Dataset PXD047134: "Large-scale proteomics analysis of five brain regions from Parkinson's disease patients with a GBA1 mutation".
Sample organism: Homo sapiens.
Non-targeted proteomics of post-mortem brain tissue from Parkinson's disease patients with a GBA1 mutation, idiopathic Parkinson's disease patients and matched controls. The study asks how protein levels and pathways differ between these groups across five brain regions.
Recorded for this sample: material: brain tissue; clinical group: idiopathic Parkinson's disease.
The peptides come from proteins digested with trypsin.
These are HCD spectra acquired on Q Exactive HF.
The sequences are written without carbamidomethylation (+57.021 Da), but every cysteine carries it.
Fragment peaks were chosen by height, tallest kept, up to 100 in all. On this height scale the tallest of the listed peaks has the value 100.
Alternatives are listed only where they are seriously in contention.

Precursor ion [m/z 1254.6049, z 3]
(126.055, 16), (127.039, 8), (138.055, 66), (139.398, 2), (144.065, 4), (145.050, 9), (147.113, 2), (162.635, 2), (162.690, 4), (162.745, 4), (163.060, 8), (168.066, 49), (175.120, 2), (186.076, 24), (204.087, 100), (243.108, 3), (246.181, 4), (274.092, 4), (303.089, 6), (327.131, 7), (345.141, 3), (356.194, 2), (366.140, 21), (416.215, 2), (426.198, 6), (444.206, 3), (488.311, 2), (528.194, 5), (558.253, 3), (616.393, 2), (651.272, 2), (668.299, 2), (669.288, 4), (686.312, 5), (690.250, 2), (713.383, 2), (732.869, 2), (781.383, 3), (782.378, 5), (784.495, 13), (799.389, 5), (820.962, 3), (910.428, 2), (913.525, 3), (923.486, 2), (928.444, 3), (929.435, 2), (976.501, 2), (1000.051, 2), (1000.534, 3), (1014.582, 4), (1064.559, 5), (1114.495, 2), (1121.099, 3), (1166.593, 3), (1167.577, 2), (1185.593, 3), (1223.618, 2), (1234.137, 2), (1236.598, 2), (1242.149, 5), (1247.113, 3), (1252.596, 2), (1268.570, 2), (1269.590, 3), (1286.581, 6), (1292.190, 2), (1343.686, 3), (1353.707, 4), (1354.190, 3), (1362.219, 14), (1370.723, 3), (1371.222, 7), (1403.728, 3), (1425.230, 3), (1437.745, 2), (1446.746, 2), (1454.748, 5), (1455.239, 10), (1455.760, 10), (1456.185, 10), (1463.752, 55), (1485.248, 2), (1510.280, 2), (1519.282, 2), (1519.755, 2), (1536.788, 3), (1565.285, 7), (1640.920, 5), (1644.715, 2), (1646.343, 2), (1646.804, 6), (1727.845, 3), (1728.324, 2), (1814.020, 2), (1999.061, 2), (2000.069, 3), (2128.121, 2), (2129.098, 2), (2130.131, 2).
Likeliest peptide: ADGTVNQIEGEATPVN(+1038.38)LTEPAKLEVK (prob. 90%)
Modified residues: an N-glycan of composition HexNAc2Hex3Fuc1 on N16; Molecular formula: C157H261N33O72; Mass error: +4.0 ppm; Bonds covered: 15 of 25; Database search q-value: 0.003; Species: Homo sapiens
Marked peaks: 147.113: y1; 246.181: y2; 488.311: y4; 616.393: y5; 784.495: y7; 913.525: y8; 1014.582: y9; 345.141: b4; 444.206: b5; 558.253: b6; 686.312: b7; 799.389: b8; 928.444: b9; 1114.495: b11; 1286.581: b13; 327.131: b4-H2O; 426.198: b5-H2O; 668.299: b7-H2O; 669.288: b7-NH3; 781.383: b8-H2O; 782.378: b8-NH3; 910.428: b9-H2O; 1268.570: b13-H2O; 1166.593: b23-NH3++; 416.215: a5; 138.055: ox HexNAc fragment; 144.065: ox HexNAc fragment; 168.066: ox HexNAc-2H2O; 186.076: ox HexNAc-H2O; 204.087: ox HexNAc; 366.140: ox HexHexNAc; 528.194: ox Hex2HexNAc; 1362.219: Y0++; 1463.752: Y1++; 1536.788: Y1+Fuc++; 1565.285: Y2++; 1646.343: Y3++; 243.108: int. NQ; 356.194: int. NQI